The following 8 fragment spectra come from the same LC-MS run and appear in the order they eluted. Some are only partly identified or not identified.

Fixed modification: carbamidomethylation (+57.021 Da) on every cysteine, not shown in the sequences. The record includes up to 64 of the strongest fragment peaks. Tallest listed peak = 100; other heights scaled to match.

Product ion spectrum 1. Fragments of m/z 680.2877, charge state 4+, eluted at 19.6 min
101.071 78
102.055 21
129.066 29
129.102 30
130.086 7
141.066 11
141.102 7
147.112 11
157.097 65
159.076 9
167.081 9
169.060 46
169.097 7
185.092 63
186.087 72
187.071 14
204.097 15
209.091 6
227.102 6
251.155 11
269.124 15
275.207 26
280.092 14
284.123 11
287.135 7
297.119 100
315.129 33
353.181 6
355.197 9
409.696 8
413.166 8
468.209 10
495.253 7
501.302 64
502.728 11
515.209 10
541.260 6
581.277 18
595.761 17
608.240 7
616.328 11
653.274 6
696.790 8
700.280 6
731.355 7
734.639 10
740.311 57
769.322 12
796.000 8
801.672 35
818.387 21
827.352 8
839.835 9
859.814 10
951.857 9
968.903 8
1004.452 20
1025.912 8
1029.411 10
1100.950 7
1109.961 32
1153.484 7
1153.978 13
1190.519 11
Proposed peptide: EGQPSPADEKGNDSDGEGESDDPEKK picked at isotope +1
Certainty: high, 90%
Explained intensity: 84%
Protein's organism: Homo sapiens
Assignments:
101.071 78 Imm-Q
102.055 21 a1
129.066 29 ?
129.102 30 y1-H2O
130.086 7 y1-NH3
141.066 11 ?
141.102 7 PA-CO internal
147.112 11 y1
157.097 65 PS-CO internal
159.076 9 a2
167.081 9 PS-H2O internal
169.060 46 b2-H2O
169.097 7 PA internal
185.092 63 PS internal
186.087 72 GQ internal
187.071 14 b2
204.097 15 ?
209.091 6 PE-H2O internal
227.102 6 PE internal
251.155 11 y4^2
269.124 15 ?
275.207 26 y2
280.092 14 ?
284.123 11 PAD internal
287.135 7 a3
297.119 100 b3-H2O
315.129 33 b3
353.181 6 PSPA internal
355.197 9 PEK internal
409.696 8 y7^2
413.166 8 PADE internal
468.209 10 PSPAD internal
495.253 7 ?
501.302 64 y4
502.728 11 y9^2
515.209 10 ?
541.260 6 PADEK internal
581.277 18 ?
595.761 17 y11^2
608.240 7 ?
616.328 11 y5
653.274 6 y12^2
696.790 8 y13^2
700.280 6 ?
731.355 7 y6
734.639 10 ?
740.311 57 y21^3
769.322 12 y22^3
796.000 8 ?
801.672 35 y23^3
818.387 21 y7
827.352 8 ?
839.835 9 y16^2
859.814 10 ?
951.857 9 ?
968.903 8 ?
1004.452 20 y9
1025.912 8 y19^2
1029.411 10 ?
1100.950 7 y21-H2O^2
1109.961 32 y21^2
1153.484 7 y22^2
1153.978 13 y22^2 iso1
1190.519 11 y11

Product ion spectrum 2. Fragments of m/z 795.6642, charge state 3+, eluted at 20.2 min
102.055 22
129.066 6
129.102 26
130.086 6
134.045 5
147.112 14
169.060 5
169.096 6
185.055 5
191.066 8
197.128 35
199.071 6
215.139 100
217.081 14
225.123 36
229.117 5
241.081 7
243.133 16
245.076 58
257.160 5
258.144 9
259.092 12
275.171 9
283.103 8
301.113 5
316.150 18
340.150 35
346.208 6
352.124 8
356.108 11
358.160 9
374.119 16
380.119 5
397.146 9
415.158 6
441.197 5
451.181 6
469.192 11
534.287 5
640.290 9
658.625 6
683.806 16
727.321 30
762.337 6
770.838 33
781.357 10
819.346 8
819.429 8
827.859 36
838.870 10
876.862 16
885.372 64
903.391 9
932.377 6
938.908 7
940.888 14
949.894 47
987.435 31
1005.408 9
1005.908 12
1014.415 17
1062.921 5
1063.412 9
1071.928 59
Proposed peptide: ELDEEDNSSSSEEDRESTAQK
Certainty: very high, 99%
Explained intensity: 79%
Protein's organism: Homo sapiens
Assignments:
102.055 22 a1
129.066 6 ?
129.102 26 y1-H2O
130.086 6 y1-NH3
134.045 5 ?
147.112 14 y1
169.060 5 ?
169.096 6 ?
185.055 5 ?
191.066 8 ?
197.128 35 ?
199.071 6 SE-H2O internal
215.139 100 a2
217.081 14 SE internal
225.123 36 b2-H2O
229.117 5 LD internal
241.081 7 EE-H2O internal
243.133 16 b2
245.076 58 DE internal
257.160 5 y2-H2O
258.144 9 y2-NH3
259.092 12 EE internal
275.171 9 y2
283.103 8 ?
301.113 5 ?
316.150 18 ?
340.150 35 b3-H2O
346.208 6 y3
352.124 8 ?
356.108 11 DEE-H2O internal
358.160 9 b3
374.119 16 DEE internal
380.119 5 ?
397.146 9 ?
415.158 6 ?
441.197 5 ?
451.181 6 ?
469.192 11 b4-H2O
534.287 5 y5
640.290 9 y11^2
658.625 6 ?
683.806 16 y12^2
727.321 30 y13^2
762.337 6 ?
770.838 33 y14^2
781.357 10 ?
819.346 8 y15-NH3^2
819.429 8 y7
827.859 36 y15^2
838.870 10 ?
876.862 16 y16-NH3^2
885.372 64 y16^2
903.391 9 ?
932.377 6 ?
938.908 7 ?
940.888 14 y17-H2O^2
949.894 47 y17^2
987.435 31 ?
1005.408 9 y18-H2O^2
1005.908 12 y18-NH3^2
1014.415 17 y18^2
1062.921 5 y19-H2O^2
1063.412 9 y19-NH3^2
1071.928 59 y19^2

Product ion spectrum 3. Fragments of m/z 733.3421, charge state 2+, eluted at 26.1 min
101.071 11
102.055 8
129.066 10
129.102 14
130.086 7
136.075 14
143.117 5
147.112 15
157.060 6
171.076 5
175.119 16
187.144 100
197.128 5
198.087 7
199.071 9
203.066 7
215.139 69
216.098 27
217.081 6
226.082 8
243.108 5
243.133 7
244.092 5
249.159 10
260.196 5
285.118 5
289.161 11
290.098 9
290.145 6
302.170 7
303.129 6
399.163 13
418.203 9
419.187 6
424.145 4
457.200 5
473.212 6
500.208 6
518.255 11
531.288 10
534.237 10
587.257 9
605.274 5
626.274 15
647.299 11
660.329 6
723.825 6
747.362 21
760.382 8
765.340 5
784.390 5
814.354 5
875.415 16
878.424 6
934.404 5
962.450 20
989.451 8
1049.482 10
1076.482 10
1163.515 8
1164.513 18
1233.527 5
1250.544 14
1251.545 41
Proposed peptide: TLSN[+0.9840]SSQSELENR
Certainty: very high, 99%
Explained intensity: 59%
Protein's organism: Homo sapiens
Assignments:
101.071 11 Imm-Q
102.055 8 Imm-E
129.066 10 ?
129.102 14 ?
130.086 7 ?
136.075 14 ?
143.117 5 ?
147.112 15 ?
157.060 6 ?
171.076 5 ?
175.119 16 y1
187.144 100 a2
197.128 5 b2-H2O
198.087 7 ?
199.071 9 SE-H2O internal
203.066 7 SN[+0.9840] internal
215.139 69 b2
216.098 27 ?
217.081 6 SE internal
226.082 8 EN-H2O internal
243.108 5 ?
243.133 7 EL internal
244.092 5 EN internal
249.159 10 ?
260.196 5 ?
285.118 5 ?
289.161 11 y2
290.098 9 SN[+0.9840]S internal
290.145 6 ?
302.170 7 b3
303.129 6 ?
399.163 13 ?
418.203 9 y3
419.187 6 ?
424.145 4 ?
457.200 5 ?
473.212 6 y8-NH3^2
500.208 6 ?
518.255 11 ?
531.288 10 y4
534.237 10 ?
587.257 9 ?
605.274 5 ?
626.274 15 y11^2
647.299 11 ?
660.329 6 y5
723.825 6 ?
747.362 21 y6
760.382 8 ?
765.340 5 ?
784.390 5 ?
814.354 5 ?
875.415 16 y7
878.424 6 ?
934.404 5 ?
962.450 20 y8
989.451 8 ?
1049.482 10 y9
1076.482 10 ?
1163.515 8 ?
1164.513 18 y10
1233.527 5 y11-H2O
1250.544 14 ?
1251.545 41 y11
Further peaks fit a co-eluting peptide: TNSSSNDLEVEDR, 2+, precursor 733.32. Ions: b2 216.098, y2 290.145, b3 303.129, y3 419.187, y4 518.255, y5 647.299, y6 760.382, y8 989.451, y9 1076.482, y10 1163.515, y11 1250.544

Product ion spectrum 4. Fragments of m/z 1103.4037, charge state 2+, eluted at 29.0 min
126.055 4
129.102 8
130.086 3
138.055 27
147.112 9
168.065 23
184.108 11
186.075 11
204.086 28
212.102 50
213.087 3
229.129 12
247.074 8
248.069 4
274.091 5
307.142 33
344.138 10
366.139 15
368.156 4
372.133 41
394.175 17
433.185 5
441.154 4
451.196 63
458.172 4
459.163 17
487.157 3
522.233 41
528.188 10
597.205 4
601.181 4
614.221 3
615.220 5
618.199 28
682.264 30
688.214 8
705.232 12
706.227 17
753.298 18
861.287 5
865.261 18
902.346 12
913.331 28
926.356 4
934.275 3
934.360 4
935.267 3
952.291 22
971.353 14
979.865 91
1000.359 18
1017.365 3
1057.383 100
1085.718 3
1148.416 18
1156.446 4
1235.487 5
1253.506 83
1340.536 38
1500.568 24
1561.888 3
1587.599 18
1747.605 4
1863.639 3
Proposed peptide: MDPNCSCSPVGSCACAGSCK picked at isotope +1
Certainty: high, 90%
Explained intensity: 81%
Protein's organism: Homo sapiens
Assignments:
126.055 4 ?
129.102 8 y1-H2O
130.086 3 y1-NH3
138.055 27 ?
147.112 9 y1
168.065 23 ?
184.108 11 PN-CO internal
186.075 11 ?
204.086 28 ?
212.102 50 PN internal
213.087 3 DP internal
229.129 12 ?
247.074 8 b2
248.069 4 CS internal
274.091 5 ?
307.142 33 y2
344.138 10 ?
366.139 15 ?
368.156 4 ?
372.133 41 PNC internal
394.175 17 y3
433.185 5 y4-H2O
441.154 4 ?
451.196 63 y4
458.172 4 b4
459.163 17 PNCS internal
487.157 3 DPNC internal
522.233 41 y5
528.188 10 ?
597.205 4 ?
601.181 4 ?
614.221 3 ?
615.220 5 ?
618.199 28 b5
682.264 30 y6
688.214 8 ?
705.232 12 b6
706.227 17 PNCSCS internal
753.298 18 y7
861.287 5 ?
865.261 18 b7
902.346 12 ?
913.331 28 y8
926.356 4 ?
934.275 3 b8-H2O
934.360 4 ?
935.267 3 b8-NH3
952.291 22 b8
971.353 14 y18-NH3^2
979.865 91 y18^2
1000.359 18 y9
1017.365 3 ?
1057.383 100 y10
1085.718 3 ?
1148.416 18 b10
1156.446 4 y11
1235.487 5 y12-H2O
1253.506 83 y12
1340.536 38 y13
1500.568 24 y14
1561.888 3 ?
1587.599 18 y15
1747.605 4 ?
1863.639 3 ?

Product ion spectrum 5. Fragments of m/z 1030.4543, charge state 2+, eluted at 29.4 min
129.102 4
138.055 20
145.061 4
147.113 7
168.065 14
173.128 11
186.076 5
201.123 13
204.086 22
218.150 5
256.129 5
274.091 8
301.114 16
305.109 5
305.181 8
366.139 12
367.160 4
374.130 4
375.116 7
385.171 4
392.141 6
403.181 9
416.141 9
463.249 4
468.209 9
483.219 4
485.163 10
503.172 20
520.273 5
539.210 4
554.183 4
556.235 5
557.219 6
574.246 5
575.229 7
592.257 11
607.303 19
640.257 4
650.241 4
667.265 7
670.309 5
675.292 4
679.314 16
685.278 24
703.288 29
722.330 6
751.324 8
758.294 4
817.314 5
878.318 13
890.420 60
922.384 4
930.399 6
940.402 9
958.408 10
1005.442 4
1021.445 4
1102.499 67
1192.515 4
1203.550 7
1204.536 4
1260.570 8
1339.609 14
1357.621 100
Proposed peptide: SLSDNGQ[+0.9840]PGTPDPADSGGTSAK
Certainty: low, 55%
Close rivals: SLSDN[+0.9840]GQPGTPDPADSGGTSAK (low, 45%)
Protein's organism: Homo sapiens
Assignments (best match):
129.102 4 y1-H2O
138.055 20 ?
145.061 4 SG internal
147.113 7 y1
168.065 14 ?
173.128 11 a2
186.076 5 ?
201.123 13 b2
204.086 22 ?
218.150 5 y2
256.129 5 PGT internal
274.091 8 ?
301.114 16 NGQ[+0.9840] internal
305.109 5 ?
305.181 8 y3
366.139 12 ?
367.160 4 ?
374.130 4 SDNG internal
375.116 7 ?
385.171 4 b4-H2O
392.141 6 ?
403.181 9 b4
416.141 9 DNGQ[+0.9840] internal
463.249 4 y5
468.209 9 PGTPD internal
483.219 4 ?
485.163 10 ?
503.172 20 ?
520.273 5 y6
539.210 4 ?
554.183 4 ?
556.235 5 b6-H2O
557.219 6 b6-NH3
574.246 5 b6
575.229 7 ?
592.257 11 ?
607.303 19 y7
640.257 4 ?
650.241 4 ?
667.265 7 ?
670.309 5 y15-H2O^2
675.292 4 a7
679.314 16 y15^2
685.278 24 b7-H2O
703.288 29 b7
722.330 6 y8
751.324 8 ?
758.294 4 ?
817.314 5 ?
878.318 13 ?
890.420 60 y10
922.384 4 ?
930.399 6 y20^2
940.402 9 b10-H2O
958.408 10 b10
1005.442 4 y11
1021.445 4 p-H2O^2
1102.499 67 y12
1192.515 4 ?
1203.550 7 y13
1204.536 4 ?
1260.570 8 y14
1339.609 14 y15-H2O
1357.621 100 y15

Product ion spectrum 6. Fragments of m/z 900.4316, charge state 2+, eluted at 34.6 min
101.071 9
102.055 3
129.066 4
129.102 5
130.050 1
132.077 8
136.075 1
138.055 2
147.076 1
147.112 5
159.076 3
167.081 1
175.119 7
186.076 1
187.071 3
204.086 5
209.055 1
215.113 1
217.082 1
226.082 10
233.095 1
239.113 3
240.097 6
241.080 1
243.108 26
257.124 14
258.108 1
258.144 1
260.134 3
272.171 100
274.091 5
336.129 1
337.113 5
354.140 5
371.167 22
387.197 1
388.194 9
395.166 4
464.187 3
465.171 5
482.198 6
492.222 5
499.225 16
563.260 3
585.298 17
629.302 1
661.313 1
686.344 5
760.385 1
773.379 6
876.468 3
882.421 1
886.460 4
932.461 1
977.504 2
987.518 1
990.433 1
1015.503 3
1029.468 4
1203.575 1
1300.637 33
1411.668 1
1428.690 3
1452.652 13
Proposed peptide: NQQQPSTELSTPTDPR picked at isotope +1
Certainty: high, 90%
Explained intensity: 69%
Protein's organism: Homo sapiens
Assignments:
101.071 9 Imm-Q
102.055 3 Imm-E
129.066 4 ?
129.102 5 ?
130.050 1 ?
132.077 8 ?
136.075 1 ?
138.055 2 ?
147.076 1 ?
147.112 5 ?
159.076 3 ?
167.081 1 ?
175.119 7 y1
186.076 1 ?
187.071 3 ?
204.086 5 ?
209.055 1 ?
215.113 1 a2
217.082 1 TD internal
226.082 10 b2-NH3
233.095 1 ?
239.113 3 ?
240.097 6 ?
241.080 1 ?
243.108 26 b2
257.124 14 QQ internal
258.108 1 ?
258.144 1 ?
260.134 3 ?
272.171 100 y2
274.091 5 ?
336.129 1 ?
337.113 5 ?
354.140 5 b3-NH3
371.167 22 b3
387.197 1 y3
388.194 9 ?
395.166 4 ?
464.187 3 ?
465.171 5 ?
482.198 6 b4-NH3
492.222 5 ?
499.225 16 b4
563.260 3 ?
585.298 17 y5
629.302 1 ?
661.313 1 ?
686.344 5 y6
760.385 1 ?
773.379 6 y7
876.468 3 ?
882.421 1 ?
886.460 4 y8
932.461 1 ?
977.504 2 ?
987.518 1 ?
990.433 1 ?
1015.503 3 y9
1029.468 4 ?
1203.575 1 y11
1300.637 33 y12
1411.668 1 y13-NH3
1428.690 3 y13
1452.652 13 ?

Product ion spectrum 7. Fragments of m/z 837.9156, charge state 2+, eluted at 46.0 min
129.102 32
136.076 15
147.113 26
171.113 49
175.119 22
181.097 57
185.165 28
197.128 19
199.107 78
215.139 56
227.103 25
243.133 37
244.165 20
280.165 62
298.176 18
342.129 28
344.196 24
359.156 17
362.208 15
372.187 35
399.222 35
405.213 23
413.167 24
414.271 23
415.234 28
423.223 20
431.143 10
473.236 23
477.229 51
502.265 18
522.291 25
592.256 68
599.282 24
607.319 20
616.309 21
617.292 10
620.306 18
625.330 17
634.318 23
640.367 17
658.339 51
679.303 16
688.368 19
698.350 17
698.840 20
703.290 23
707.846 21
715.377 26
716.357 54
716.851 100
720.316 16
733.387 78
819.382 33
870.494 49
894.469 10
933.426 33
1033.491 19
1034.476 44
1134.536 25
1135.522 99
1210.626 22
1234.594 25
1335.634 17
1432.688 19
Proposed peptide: ELPTVTTNVQN[+0.9840]SQDK
Certainty: very high, 99%
Explained intensity: 45%
Protein's organism: Homo sapiens
Assignments:
129.102 32 y1-H2O
136.076 15 ?
147.113 26 y1
171.113 49 ?
175.119 22 ?
181.097 57 ?
185.165 28 ?
197.128 19 ?
199.107 78 ?
215.139 56 a2
227.103 25 ?
243.133 37 b2
244.165 20 ?
280.165 62 PTV-H2O internal
298.176 18 PTV internal
342.129 28 ?
344.196 24 ?
359.156 17 ?
362.208 15 ?
372.187 35 y3-H2O
399.222 35 PTVT internal
405.213 23 ?
413.167 24 ?
414.271 23 ?
415.234 28 ?
423.223 20 b4-H2O
431.143 10 ?
473.236 23 ?
477.229 51 y4
502.265 18 ?
522.291 25 b5-H2O
592.256 68 y5
599.282 24 ?
607.319 20 ?
616.309 21 ?
617.292 10 ?
620.306 18 ?
625.330 17 ?
634.318 23 ?
640.367 17 ?
658.339 51 ?
679.303 16 ?
688.368 19 ?
698.350 17 ?
698.840 20 ?
703.290 23 y6-NH3
707.846 21 y13-H2O^2
715.377 26 ?
716.357 54 ?
716.851 100 y13^2
720.316 16 y6
733.387 78 ?
819.382 33 y7
870.494 49 ?
894.469 10 ?
933.426 33 y8
1033.491 19 ?
1034.476 44 y9
1134.536 25 ?
1135.522 99 y10
1210.626 22 ?
1234.594 25 y11
1335.634 17 y12
1432.688 19 y13

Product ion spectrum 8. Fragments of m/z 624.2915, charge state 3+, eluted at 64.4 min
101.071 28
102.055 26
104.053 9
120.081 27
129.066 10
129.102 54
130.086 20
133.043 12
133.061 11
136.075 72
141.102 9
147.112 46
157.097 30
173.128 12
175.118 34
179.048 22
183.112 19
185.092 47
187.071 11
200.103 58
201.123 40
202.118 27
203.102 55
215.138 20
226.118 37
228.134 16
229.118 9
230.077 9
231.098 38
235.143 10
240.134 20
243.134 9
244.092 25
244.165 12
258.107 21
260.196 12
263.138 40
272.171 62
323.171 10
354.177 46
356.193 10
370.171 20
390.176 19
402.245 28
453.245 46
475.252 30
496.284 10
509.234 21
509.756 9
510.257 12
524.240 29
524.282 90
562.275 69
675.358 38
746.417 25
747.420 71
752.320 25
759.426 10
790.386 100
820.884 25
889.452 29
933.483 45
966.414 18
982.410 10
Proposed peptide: TEPPQGEDQVDICNLR
Certainty: high, 90%
Explained intensity: 28%
Protein's organism: Homo sapiens
Assignments:
101.071 28 Imm-Q
102.055 26 Imm-E
104.053 9 ?
120.081 27 ?
129.066 10 ?
129.102 54 ?
130.086 20 ?
133.043 12 Imm-C(cam)
133.061 11 ?
136.075 72 ?
141.102 9 ?
147.112 46 ?
157.097 30 ?
173.128 12 ?
175.118 34 y1
179.048 22 ?
183.112 19 ?
185.092 47 ?
187.071 11 ?
200.103 58 ?
201.123 40 ?
202.118 27 ?
203.102 55 a2
215.138 20 ?
226.118 37 ?
228.134 16 ?
229.118 9 ?
230.077 9 ?
231.098 38 b2
235.143 10 ?
240.134 20 ?
243.134 9 ?
244.092 25 ?
244.165 12 ?
258.107 21 ?
260.196 12 ?
263.138 40 ?
272.171 62 ?
323.171 10 PPQ internal
354.177 46 ?
356.193 10 ?
370.171 20 ?
390.176 19 ?
402.245 28 y3
453.245 46 ?
475.252 30 ?
496.284 10 ?
509.234 21 PPQGE internal
509.756 9 ?
510.257 12 ?
524.240 29 ?
524.282 90 ?
562.275 69 y4
675.358 38 y5
746.417 25 ?
747.420 71 ?
752.320 25 ?
759.426 10 ?
790.386 100 y6
820.884 25 y14^2
889.452 29 y7
933.483 45 ?
966.414 18 ?
982.410 10 b9

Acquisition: This sample is of Homo sapiens origin. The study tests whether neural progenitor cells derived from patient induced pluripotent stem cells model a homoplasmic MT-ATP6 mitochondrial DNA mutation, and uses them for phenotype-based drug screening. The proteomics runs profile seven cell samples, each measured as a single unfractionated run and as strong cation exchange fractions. Conditions of this sample: method: strong cation exchange fractionation; extract: strong cation exchange peptide fraction; fraction: SCX fraction 2. Proteolysis was carried out with trypsin. The data were collected using HCD fragmentation.